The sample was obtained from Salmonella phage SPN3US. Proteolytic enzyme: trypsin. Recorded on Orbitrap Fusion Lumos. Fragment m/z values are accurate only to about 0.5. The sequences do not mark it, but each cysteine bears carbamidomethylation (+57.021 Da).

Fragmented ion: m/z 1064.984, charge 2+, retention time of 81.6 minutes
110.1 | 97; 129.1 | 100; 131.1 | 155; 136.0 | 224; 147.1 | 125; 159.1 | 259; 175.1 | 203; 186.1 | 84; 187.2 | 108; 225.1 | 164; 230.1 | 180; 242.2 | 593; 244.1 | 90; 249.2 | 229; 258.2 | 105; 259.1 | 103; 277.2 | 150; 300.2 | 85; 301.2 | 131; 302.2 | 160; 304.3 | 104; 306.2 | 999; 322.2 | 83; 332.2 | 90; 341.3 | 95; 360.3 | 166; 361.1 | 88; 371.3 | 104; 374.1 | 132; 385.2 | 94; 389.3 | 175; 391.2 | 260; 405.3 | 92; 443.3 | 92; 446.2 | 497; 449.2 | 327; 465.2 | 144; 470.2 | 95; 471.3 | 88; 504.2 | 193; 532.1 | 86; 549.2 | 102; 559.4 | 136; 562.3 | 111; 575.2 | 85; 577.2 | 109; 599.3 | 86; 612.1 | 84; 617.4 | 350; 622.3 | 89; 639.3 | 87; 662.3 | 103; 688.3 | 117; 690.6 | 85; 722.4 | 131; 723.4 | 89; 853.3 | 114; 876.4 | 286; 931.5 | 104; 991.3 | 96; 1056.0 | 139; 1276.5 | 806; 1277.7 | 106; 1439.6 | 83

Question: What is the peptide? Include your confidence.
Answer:
- IQFDWYPTSDSTAPVDMR	99%

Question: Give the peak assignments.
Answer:
immonium Y	136.0
immonium W	159.1
y1+	175.1
b2-NH3+	225.1
b2+	242.2
y2+	306.2
b3-H2O+	371.3
b3+	389.3
b4+	504.2
y5-H2O+	599.3
y5+	617.4
a5+	662.3
y6+	688.3
b6+	853.3
y8+	876.4
y9+	991.3
prec-H2O++	1056.0
y12+	1276.5
y12+ isotope	1277.7
y13+	1439.6

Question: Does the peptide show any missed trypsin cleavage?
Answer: Missed sites: 0.

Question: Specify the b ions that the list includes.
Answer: b2, b3, b4 and b6.

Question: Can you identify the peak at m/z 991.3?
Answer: At m/z 991.3 the ion is y9+, which denotes the last 9 residues (DSTAPVDMR), charge 1+.